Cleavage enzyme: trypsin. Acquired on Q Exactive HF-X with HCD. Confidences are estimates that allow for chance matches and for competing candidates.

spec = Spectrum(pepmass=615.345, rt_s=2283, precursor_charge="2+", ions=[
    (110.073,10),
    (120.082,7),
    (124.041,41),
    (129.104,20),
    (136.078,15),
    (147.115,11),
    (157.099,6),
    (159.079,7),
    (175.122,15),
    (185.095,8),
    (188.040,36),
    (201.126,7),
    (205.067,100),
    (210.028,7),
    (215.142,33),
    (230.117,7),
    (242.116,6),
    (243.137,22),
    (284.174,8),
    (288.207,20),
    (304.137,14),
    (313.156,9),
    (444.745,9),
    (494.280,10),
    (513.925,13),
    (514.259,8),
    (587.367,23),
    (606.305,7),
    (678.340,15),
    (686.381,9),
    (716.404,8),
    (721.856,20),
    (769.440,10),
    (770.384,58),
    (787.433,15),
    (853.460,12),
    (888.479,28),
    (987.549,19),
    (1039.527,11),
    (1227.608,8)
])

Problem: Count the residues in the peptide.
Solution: Residues: 10.

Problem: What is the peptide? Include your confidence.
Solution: EIVTTVQHFR (0.99)

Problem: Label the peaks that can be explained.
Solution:
y1 175.12
y5 686.38
y6 787.43
y7 888.48
y7^2 444.75
y8 987.55
y8^2 494.28
b2 243.14
a2 215.14
immonium H 110.07
immonium F 120.08
Probable co-eluting peptide: GM[+15.9949]VPSGASTGEHEAVELR (3+, m/z 614.97): b2 205.07, y2 288.21, b3 304.14, y6 716.40, y7 853.46, y9 1039.53, y11 1227.61